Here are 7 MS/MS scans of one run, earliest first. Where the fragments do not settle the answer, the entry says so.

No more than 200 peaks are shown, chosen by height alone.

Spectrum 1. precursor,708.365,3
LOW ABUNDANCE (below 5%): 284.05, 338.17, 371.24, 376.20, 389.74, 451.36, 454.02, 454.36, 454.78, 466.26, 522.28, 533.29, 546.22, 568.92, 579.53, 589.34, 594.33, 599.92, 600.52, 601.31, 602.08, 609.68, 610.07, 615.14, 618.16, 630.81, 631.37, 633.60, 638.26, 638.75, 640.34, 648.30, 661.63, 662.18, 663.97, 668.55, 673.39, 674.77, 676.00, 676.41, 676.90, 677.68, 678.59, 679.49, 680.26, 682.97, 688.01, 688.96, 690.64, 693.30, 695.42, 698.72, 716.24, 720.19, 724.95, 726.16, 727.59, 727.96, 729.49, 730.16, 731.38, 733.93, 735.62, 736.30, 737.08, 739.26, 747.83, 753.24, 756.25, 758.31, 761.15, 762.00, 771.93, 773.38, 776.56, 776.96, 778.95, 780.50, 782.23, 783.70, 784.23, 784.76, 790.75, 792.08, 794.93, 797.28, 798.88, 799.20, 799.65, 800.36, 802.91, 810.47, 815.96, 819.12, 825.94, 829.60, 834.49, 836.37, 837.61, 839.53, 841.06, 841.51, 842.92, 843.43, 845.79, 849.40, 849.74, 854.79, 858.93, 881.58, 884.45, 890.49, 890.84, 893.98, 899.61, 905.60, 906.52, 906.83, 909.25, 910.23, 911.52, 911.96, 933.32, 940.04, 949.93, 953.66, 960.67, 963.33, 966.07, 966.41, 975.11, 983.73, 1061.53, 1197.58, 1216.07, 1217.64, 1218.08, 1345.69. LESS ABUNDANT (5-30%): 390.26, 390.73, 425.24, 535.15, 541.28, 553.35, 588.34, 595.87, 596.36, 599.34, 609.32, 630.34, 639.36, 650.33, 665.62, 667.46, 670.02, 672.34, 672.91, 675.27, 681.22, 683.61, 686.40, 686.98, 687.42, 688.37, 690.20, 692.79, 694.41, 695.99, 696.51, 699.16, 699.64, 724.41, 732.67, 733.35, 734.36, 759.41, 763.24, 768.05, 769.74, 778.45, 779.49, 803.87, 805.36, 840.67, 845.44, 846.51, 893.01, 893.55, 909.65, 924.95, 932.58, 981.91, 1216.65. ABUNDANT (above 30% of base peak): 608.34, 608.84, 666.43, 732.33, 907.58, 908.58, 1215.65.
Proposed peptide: [TMTpro]-TM[Oxidation]LLQPGESLGSYSYR at M+1 - almost certain, 99%
Theoretical neutral mass: 2121.0737 Da
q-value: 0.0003
Neutral mass: 2122.073 Da (M+1 peak)
Peak assignments:
b4^2	390.26
y3	425.24
b2	553.35
y4	588.34
y4 M+1	589.34
y11-H2O^2	599.34
y11^2	608.34
b3	666.43
b3 M+1	667.46
y12^2	672.34
y5	675.27
b10-H2O^2	686.98
b10^2	695.99
b11^2	724.41
y6	732.33
b4	779.49
b4 M+1	780.50
y7	845.44
b5	907.58
b5 M+1	908.58
y8	932.58
y11	1215.65

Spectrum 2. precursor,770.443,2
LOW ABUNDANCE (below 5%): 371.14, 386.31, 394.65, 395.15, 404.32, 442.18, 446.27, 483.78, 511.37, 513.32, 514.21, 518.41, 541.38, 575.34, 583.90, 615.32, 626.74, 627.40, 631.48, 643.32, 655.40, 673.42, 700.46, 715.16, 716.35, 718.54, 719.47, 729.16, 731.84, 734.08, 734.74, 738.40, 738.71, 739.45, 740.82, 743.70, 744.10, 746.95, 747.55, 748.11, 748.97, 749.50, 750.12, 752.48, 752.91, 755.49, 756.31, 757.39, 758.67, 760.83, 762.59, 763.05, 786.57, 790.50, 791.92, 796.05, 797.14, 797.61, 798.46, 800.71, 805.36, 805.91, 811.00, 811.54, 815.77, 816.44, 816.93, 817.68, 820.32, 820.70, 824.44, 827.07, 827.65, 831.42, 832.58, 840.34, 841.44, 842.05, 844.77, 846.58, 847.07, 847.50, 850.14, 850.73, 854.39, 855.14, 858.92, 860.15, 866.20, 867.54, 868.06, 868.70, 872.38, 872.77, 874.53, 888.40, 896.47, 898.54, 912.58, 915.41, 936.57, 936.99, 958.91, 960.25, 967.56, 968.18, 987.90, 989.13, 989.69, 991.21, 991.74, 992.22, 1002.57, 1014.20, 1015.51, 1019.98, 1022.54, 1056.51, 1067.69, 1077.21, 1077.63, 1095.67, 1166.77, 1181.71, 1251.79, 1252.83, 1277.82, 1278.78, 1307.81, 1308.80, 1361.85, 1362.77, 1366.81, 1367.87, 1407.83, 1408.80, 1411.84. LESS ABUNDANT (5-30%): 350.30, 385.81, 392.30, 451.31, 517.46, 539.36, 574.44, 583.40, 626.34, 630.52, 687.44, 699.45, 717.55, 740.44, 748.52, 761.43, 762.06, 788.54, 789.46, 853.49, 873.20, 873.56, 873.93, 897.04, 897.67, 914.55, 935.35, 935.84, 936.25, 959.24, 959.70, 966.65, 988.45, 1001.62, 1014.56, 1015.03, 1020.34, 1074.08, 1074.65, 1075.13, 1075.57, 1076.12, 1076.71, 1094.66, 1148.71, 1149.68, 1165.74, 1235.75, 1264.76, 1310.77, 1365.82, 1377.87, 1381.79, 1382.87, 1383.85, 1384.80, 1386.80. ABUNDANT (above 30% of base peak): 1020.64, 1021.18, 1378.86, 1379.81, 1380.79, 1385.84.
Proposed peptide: [TMTpro]-SFSNLIQAVTR - highly likely, 90%
Theoretical neutral mass: 1538.8741 Da
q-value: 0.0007
Neutral mass: 1538.871 Da
Peak assignments:
b1	392.30
y4	446.27
a2	511.37
b2	539.36
b3	626.34
y6	687.44
b4	740.44
p-H2O^2	761.43
b5	853.49
b5 M+1	854.39
y8	914.55
y8 M+1	915.41
b6	966.65
b6 M+1	967.56
y9	1001.62
y9 M+1	1002.57
b7-H2O	1076.71
b7	1094.66
b7 M+1	1095.67
y10	1148.71
y10 M+1	1149.68
b8	1165.74
b8 M+1	1166.77
b9	1264.76
b10	1365.82
b10 M+1	1366.81

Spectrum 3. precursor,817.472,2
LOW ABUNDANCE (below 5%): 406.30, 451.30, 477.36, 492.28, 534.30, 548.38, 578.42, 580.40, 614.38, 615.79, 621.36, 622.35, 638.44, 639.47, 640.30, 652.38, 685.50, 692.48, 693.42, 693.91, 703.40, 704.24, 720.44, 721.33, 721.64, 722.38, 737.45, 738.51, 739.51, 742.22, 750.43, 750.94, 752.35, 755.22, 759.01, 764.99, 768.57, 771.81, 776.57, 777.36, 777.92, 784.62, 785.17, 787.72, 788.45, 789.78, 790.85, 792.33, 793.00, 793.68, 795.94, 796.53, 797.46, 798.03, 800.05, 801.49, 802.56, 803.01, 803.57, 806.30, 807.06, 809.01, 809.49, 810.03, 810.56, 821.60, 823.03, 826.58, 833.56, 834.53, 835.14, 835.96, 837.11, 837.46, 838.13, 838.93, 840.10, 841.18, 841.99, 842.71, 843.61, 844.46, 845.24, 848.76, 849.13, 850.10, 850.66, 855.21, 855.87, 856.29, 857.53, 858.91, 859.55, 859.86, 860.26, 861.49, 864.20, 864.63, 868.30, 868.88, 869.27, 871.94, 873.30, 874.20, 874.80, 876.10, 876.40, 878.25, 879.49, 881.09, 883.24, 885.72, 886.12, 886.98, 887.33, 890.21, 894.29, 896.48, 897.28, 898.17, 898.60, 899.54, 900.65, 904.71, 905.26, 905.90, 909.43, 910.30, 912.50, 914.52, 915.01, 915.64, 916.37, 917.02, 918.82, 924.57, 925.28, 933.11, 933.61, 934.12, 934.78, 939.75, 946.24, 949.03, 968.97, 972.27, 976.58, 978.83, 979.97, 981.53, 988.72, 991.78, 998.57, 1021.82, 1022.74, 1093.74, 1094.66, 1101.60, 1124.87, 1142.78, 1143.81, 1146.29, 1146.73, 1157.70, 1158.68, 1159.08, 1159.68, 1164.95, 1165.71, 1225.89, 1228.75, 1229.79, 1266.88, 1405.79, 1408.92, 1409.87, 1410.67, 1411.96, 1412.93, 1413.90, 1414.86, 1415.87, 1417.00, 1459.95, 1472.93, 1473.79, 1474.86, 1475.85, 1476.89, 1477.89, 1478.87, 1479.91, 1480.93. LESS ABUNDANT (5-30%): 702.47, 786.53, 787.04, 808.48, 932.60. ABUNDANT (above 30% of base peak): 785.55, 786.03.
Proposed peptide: [TMTpro]-TAGWIVPIGM[Oxidation]LR - more likely than not, 65%
Neutral mass: 1632.929 Da
Peak assignments:
b4	720.44
b4 M+1	721.33
p-H2O^2	808.48
b5	833.56
b6	932.60
y10	1157.70
y10 M+1	1158.68

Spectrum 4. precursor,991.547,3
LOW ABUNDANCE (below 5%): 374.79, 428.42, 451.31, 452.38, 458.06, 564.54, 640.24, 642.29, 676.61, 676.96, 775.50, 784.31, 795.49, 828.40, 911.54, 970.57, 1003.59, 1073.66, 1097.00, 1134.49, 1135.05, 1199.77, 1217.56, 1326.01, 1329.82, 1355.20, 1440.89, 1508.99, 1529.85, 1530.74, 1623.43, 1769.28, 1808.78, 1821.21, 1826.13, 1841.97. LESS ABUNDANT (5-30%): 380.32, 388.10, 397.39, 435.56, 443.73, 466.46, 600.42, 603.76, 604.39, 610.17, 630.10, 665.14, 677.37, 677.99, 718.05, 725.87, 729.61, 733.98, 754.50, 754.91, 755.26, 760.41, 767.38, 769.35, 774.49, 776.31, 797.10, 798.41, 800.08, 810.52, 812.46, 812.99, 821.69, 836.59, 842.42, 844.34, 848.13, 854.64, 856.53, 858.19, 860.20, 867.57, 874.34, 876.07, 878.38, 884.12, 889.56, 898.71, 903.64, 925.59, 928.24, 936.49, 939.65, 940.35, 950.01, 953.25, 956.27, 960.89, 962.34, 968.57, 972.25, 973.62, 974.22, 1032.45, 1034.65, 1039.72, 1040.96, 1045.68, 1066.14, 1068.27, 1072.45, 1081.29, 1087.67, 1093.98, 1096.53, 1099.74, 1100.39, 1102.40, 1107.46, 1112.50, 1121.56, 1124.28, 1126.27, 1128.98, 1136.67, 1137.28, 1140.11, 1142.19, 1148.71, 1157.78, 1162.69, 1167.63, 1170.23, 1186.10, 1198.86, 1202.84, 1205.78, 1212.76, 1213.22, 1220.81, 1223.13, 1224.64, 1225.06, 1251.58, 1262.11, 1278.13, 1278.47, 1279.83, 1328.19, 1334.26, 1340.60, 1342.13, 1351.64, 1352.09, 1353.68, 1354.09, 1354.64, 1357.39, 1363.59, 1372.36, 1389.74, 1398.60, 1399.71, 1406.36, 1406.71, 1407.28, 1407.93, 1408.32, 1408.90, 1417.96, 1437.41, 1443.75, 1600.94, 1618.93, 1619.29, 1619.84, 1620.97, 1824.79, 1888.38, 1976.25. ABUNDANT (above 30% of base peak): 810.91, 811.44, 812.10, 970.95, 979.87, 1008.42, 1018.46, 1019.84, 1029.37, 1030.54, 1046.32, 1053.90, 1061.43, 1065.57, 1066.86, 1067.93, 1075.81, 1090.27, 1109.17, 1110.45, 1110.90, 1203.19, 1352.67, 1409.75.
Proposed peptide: [TMTpro]-LLQDK[TMTpro]FPGIPSPLDAAVEC[Carbamidomethyl]HR at M+1 - more likely than not, 80%
Neutral mass: 2971.619 Da (M+1 peak)
Peak assignments:
b4	774.49
b4 M+1	775.50
b9^2	811.44
y7	842.42
y8-NH3	940.35
b13^2	1008.42
b14^2	1065.57
y17^2	1099.74
b16^2	1136.67
y10	1167.63
b17^2	1186.10
y20^2	1278.13
y12	1351.64
b20^2	1399.71
y15	1618.93

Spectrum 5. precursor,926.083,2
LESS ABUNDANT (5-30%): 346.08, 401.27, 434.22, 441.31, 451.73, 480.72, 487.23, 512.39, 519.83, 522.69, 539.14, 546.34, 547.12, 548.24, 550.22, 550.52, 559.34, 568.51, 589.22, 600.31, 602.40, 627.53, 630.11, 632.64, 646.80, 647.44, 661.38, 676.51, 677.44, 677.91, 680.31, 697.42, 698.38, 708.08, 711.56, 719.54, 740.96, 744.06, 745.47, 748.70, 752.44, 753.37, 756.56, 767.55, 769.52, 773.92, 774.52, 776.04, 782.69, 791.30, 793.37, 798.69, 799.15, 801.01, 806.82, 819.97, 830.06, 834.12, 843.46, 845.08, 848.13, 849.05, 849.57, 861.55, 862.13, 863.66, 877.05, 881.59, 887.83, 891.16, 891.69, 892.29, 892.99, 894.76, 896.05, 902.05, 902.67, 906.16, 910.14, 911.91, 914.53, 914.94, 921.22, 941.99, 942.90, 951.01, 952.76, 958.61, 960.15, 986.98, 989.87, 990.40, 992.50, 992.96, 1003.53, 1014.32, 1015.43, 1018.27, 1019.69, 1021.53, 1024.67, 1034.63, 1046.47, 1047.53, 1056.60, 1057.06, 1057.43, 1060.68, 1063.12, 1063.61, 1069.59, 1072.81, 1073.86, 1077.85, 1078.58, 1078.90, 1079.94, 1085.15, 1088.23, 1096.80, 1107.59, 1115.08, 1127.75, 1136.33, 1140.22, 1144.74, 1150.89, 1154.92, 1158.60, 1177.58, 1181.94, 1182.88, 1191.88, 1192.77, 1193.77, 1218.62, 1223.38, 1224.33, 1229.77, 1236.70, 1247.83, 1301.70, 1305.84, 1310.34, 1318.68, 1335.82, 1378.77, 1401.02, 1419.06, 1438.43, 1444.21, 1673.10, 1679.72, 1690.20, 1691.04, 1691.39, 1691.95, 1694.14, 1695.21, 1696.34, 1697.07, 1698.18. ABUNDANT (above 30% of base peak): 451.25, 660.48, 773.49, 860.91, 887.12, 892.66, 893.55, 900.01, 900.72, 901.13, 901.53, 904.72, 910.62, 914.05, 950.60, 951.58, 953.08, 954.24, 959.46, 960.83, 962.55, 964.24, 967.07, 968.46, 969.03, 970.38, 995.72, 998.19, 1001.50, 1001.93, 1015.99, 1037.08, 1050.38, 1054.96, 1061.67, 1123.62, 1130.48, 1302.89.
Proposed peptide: [TMTpro]-ELLLQGPVFVK[TMTpro] - more likely than not, 70%
Neutral mass: 1850.151 Da
Peak assignments:
b1	434.22
y1	451.25
y2	550.22
b3	660.48
b3 M+1	661.38
y3-NH3	680.31
y3	697.42
a4	745.47
b4	773.49
y5	893.55
b5	901.53
y6	950.60
b6	958.61
y7-H2O	1060.68
y7	1078.58
b9	1301.70

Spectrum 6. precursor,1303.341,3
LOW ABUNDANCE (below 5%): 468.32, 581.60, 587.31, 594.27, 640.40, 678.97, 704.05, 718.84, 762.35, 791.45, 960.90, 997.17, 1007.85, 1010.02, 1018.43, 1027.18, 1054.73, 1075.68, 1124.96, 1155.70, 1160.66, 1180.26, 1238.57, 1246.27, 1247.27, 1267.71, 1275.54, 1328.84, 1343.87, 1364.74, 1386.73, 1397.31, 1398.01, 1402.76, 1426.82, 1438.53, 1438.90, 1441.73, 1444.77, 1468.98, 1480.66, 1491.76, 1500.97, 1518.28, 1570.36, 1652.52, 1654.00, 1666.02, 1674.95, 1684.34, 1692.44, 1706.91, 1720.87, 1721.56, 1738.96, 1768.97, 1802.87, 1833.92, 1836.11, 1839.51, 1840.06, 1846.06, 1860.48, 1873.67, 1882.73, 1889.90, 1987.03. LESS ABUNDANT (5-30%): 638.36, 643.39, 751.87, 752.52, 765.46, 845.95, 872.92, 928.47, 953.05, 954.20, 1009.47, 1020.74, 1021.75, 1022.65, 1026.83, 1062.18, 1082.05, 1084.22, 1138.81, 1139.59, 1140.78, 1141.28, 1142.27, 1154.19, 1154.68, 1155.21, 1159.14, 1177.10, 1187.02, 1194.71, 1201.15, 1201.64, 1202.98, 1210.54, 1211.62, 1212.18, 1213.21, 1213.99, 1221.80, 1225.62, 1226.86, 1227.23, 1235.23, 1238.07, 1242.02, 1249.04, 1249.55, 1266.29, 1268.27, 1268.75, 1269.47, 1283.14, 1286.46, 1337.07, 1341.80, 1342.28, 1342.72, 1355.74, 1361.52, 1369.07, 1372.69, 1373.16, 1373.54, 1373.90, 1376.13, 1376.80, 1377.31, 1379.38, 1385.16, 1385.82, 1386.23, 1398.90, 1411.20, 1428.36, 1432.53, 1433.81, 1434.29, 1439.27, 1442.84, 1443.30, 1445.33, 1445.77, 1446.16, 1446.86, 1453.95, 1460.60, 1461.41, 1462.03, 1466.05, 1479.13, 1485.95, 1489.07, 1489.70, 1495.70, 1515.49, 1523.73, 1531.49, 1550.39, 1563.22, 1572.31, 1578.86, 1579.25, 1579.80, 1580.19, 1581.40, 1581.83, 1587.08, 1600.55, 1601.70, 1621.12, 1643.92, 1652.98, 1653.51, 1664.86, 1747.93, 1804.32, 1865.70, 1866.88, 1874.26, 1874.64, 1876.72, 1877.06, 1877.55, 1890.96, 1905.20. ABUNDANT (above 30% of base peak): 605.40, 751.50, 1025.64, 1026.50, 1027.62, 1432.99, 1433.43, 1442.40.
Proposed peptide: [TMTpro]-YLGIPGDK[TMTpro]EYC[Carbamidomethyl]ISSDDLFSLPYC[Carbamidomethyl]PGK[TMTpro] at M+1 - highly likely, 90%
Theoretical neutral mass: 3906.0041 Da
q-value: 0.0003
Neutral mass: 3907.001 Da (M+1 peak)
Peak assignments:
b1	468.32
y3	605.40
b3	638.36
b4	751.50
y4	765.46
y5	928.47
y21^3 or b7	1020.74
y6	1025.64
y6 M+1	1026.50
y16^2	1082.05
b15^2	1154.19
b16^2	1211.62
y8	1225.62
b17^2	1268.27
b18^2	1341.80
y9-NH3	1355.74
y9	1372.69
b19^2	1385.16
b20-H2O^2	1432.99
b20^2	1441.73
y22^2	1579.25
b9	1581.83
y13	1802.87
y14	1889.90

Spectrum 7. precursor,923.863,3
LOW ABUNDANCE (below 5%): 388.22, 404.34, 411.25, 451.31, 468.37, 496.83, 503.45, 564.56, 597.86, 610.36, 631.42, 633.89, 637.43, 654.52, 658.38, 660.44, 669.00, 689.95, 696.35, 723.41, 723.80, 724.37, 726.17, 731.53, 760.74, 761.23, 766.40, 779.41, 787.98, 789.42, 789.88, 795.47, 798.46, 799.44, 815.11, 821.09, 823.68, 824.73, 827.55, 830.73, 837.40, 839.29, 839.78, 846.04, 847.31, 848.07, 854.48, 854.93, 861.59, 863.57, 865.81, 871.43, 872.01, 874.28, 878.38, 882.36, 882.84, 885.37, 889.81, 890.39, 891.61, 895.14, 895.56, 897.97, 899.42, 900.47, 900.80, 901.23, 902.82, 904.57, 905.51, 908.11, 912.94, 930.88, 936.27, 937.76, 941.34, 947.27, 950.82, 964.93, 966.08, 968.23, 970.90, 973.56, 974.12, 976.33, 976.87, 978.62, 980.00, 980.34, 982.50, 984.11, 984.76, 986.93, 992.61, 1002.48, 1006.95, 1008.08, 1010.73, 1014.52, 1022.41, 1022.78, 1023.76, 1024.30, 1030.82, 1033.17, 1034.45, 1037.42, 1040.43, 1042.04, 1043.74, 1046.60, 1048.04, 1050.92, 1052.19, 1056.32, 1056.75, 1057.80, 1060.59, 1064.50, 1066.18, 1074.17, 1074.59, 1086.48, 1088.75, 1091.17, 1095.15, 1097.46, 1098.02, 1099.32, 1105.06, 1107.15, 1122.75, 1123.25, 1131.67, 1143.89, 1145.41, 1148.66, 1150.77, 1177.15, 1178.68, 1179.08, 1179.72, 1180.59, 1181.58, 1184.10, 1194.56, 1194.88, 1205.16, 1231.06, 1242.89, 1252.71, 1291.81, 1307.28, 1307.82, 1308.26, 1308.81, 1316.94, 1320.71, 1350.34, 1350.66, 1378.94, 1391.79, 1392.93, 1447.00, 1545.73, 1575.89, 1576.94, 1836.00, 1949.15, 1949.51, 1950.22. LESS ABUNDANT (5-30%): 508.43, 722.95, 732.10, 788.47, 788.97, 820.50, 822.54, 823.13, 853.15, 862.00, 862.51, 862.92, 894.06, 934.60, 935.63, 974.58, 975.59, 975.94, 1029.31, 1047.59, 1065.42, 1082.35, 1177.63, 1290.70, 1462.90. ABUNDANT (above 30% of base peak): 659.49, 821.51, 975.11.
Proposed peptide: [TMTpro]-VVGVPYQ[Deamidated]GNATALFILPSEGK[TMTpro] - about even, 60%; alternatively [TMTpro]-VVGVPYQGN[Deamidated]ATALFILPSEGK[TMTpro] - less likely, 30%
Neutral mass: 2768.567 Da
Peak assignments for the first candidate:
y1	451.31
b2	503.45
y2	508.43
y3	637.43
b4	659.49
b4 M+1	660.44
y10^2	689.95
b12-H2O^2	722.95
b13^2	788.47
y5	821.51
y5 M+1	822.54
y6	934.60
y6 M+1	935.63
b16^2	975.11
y7	1047.59
y8-NH3	1177.63
y8-NH3 M+1	1178.68
y8	1194.88
b10	1290.70
b10 M+1	1291.81
y9	1307.82
b11	1391.79
b11 M+1	1392.93
b12 or y11-NH3	1462.90
b13	1575.89
b13 M+1	1576.94
b16	1949.15

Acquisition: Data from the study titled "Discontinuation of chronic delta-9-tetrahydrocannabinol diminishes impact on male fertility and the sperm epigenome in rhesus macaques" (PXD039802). Sample organism: Macaca mulatta. Sample details: run type: fraction series; material: seminal fluid; mixed conditions: pre-THC, moderate THC, heavy THC and post-discontinuation samples plus pooled reference. Peptides were generated by digestion with trypsin. Instrument of acquisition: Orbitrap Fusion. Fragment tolerance: 0.5 m/z.